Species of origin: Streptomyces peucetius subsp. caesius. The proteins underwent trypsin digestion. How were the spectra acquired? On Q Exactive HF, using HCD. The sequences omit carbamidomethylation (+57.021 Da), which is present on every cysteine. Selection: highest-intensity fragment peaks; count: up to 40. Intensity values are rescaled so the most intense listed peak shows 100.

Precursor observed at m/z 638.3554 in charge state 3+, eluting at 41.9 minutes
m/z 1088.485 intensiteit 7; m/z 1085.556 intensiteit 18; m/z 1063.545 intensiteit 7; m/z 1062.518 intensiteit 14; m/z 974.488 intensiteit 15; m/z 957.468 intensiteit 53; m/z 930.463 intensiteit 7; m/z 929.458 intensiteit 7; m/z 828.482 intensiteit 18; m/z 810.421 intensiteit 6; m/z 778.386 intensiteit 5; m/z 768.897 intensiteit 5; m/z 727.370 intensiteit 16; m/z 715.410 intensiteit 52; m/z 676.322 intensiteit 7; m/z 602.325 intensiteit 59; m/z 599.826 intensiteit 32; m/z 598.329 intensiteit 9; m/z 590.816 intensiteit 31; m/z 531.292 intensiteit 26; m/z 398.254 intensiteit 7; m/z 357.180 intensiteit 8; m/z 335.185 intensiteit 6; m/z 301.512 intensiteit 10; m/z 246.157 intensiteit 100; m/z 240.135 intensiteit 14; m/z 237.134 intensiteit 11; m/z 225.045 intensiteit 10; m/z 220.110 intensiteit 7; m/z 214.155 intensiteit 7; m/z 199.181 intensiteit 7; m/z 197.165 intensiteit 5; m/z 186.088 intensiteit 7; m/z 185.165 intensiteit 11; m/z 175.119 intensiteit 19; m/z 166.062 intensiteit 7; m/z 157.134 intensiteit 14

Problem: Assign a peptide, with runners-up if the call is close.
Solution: ALGRAEETEKLIAGIDAR - very high, 99%

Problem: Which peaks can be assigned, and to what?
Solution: 157.134 -> a2 | 175.119 -> y1 | 214.155 -> a3 | 246.157 -> y2 | 398.254 -> b4 | 531.292 -> y5 | 590.816 -> b11-H2O++ | 598.329 -> b6 | 599.826 -> b11++ | 602.325 -> y6 | 715.410 -> y7 | 727.370 -> b7 | 810.421 -> b8-H2O | 828.482 -> y8 | 957.468 -> b9 | 1085.556 -> b10

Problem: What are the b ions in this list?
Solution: b4, b6, b7, b9, b10 and b11.